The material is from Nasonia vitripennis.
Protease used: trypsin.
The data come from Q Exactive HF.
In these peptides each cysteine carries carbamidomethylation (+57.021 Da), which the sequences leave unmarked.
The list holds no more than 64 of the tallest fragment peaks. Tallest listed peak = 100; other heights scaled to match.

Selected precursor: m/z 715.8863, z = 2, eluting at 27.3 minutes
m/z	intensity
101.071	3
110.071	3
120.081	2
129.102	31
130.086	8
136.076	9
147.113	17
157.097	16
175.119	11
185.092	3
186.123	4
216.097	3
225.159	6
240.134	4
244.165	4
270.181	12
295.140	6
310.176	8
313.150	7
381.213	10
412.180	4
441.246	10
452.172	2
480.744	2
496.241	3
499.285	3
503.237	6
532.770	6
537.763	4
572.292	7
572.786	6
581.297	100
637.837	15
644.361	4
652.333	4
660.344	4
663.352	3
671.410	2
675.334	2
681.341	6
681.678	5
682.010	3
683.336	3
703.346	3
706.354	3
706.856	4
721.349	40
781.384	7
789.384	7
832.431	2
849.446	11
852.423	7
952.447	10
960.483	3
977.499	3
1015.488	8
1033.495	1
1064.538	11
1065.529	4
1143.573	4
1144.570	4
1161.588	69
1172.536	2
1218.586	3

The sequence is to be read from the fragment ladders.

Precursor neutral mass is 1429.758 Da (m/z 715.8863, charge state 2+).

We read the y series from the C-terminus, starting from water plus a proton (19.018):
y1 147.113: +128.095 = K
y2 310.176: +163.063 = Y
y3 381.213: +71.037 = A
y4 496.241: +115.028 = D
y6 721.349: +225.108 = possibly P + Q
y7 849.446: +128.097 = K
y8 977.499: +128.053 = Q
y9 1064.538: +87.039 = S
y10 1161.588: +97.050 = P
Between the last y ion and the whole peptide (MH+): 269.18 = possibly L/I + R

Take a proton (1.007) as the start and read the b series from the N-terminus:
b(n) 157.097: +156.090 = possibly R, or G + V
b(n) 270.181: +113.084 = L/I

Result: [156.090]LPSQK[225.108]DAYK, incomplete where a mass is shown. Mass does not tell L from I, so L stands for either.

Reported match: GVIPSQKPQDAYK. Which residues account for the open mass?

- GV: calculated 156.090, observed 156.090
- PQ: calculated 225.111, observed 225.108
The whole peptide comes to 1429.757 Da, against 1429.758 measured.

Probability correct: 99%
Fragment annotation: 581.297 y10^2+; 1161.588 y10; 721.349 y6; 129.102 a2; 147.113 y1; 157.097 b2; 637.837 y11^2+; 270.181 b3; 849.446 y7; 1064.538 y9; 441.246 internal-PSQK; 381.213 y3; 136.076 imm. Y; 310.176 y2; 130.086 y1-NH3; 313.150 internal-PSQ; 572.292 y10-H2O^2+; 295.140 internal-PSQ-H2O; 572.786 y10-NH3^2+; 532.770 y9^2+; 1144.570 y10-NH3; 1143.573 y10-H2O; 412.180 internal-PQDA; 101.071 imm. Q; 703.346 y6-H2O; 185.092 internal-PS; 960.483 y8-NH3; 496.241 y4; 977.499 y8; 216.097 internal-SQ; 480.744 y8-NH3^2+